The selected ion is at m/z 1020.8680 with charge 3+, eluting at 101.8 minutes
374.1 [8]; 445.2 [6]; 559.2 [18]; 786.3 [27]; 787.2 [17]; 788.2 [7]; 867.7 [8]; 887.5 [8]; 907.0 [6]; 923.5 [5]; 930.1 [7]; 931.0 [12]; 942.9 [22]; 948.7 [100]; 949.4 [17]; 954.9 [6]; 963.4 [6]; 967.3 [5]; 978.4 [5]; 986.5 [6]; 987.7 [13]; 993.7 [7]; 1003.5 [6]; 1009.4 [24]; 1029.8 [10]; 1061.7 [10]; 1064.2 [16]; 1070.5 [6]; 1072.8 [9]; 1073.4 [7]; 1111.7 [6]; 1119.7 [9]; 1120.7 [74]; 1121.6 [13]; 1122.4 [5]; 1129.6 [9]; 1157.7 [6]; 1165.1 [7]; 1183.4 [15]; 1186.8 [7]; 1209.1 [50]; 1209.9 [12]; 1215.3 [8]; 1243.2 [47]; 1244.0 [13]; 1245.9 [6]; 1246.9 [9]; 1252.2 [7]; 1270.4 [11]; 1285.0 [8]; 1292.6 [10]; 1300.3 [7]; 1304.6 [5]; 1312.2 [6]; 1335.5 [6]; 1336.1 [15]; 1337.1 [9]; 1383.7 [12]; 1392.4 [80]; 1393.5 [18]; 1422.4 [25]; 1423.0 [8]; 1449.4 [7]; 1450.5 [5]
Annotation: 374.1 = y3 +VKK; 1157.7 = y12; 1165.1 = y24++; 1209.1 = y25++ +S; 1252.2 = y26++ +S; 1336.1 = y28++ +AP; 1243.2 = y26-H2O++; 1070.5 = b13-H2O
Leading candidate: ASGSSAPSSTPGTVSLSTARTTPAPGTATSVKK [good, 90%]
Chemical formula: C127H218N38O49
Calculated monoisotopic mass: 3059.5735 Da
Intensity explained: 16%
Bond coverage: 6 of 32
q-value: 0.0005
Residues whose order the peaks leave open: A1-S5, A6-P7, T10-T21, T22-S30, V31-K33

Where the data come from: Proteins were subjected to digestion with trypsin. The spectra were recorded with CID fragmentation. Low-resolution MS/MS; allow 0.5 m/z on fragment masses.